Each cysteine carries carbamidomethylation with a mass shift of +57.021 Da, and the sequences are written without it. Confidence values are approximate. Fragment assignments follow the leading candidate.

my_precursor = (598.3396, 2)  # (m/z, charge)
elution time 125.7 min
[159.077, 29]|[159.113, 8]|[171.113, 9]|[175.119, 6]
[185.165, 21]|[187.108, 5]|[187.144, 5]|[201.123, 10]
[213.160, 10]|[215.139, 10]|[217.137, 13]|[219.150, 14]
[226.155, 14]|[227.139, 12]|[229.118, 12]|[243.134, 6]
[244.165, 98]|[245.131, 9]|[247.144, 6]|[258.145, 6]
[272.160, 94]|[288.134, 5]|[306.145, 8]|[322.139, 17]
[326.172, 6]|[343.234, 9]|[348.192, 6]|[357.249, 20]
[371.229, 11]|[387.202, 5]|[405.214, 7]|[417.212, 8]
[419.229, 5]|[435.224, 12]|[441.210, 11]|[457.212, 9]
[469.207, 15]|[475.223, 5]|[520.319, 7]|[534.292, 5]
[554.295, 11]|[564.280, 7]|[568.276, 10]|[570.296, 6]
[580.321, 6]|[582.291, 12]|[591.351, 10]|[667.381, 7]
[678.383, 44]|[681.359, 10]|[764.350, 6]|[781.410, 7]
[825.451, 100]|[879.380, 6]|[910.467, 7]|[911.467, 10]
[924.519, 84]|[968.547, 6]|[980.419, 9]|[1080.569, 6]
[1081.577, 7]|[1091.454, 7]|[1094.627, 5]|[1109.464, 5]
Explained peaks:
825.451	y7
244.165	y2
272.160	b3
924.519	y8
678.383	y6
159.077	b2
185.165	internal IV-CO
357.249	y3
322.139	internal SAY
469.207	internal FSAY
226.155	y2-H2O
219.150	internal VF-CO
227.139	y2-NH3
435.224	internal SAYL
371.229	b4
213.160	internal IV
591.351	y5
171.113	internal GI
343.234	a4
306.145	internal FSA
520.319	y4
405.214	internal VFSA
348.192	internal AYL
247.144	internal VF
288.134	internal FSA-H2O
1094.627	y10
Peptide candidates:
1) TGIVFSAYLPK	99%
Mass error: -0.2 ppm
Share of listed intensity explained: 69%
Backbone bonds with an ion: 9 of 10
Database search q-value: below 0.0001
Organism: Aquifex aeolicus
Order not shown by the fragments: P10-K11

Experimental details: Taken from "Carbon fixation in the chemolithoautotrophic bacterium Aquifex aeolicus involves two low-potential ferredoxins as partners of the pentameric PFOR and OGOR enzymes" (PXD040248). The sample comes from Aquifex aeolicus. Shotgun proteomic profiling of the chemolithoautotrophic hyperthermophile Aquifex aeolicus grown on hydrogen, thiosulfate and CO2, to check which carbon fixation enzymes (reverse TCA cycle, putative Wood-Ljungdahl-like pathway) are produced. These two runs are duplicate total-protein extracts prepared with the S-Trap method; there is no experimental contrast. Recorded for this sample: strain: VF5; material: cells; medium: SME mineral medium with thiosulfate under H2/CO2; time: late exponential phase; extract: total protein extract (5% SDS), S-Trap digestion. Proteolysis was carried out with trypsin. Spectra from Q Exactive, fragmentation method HCD.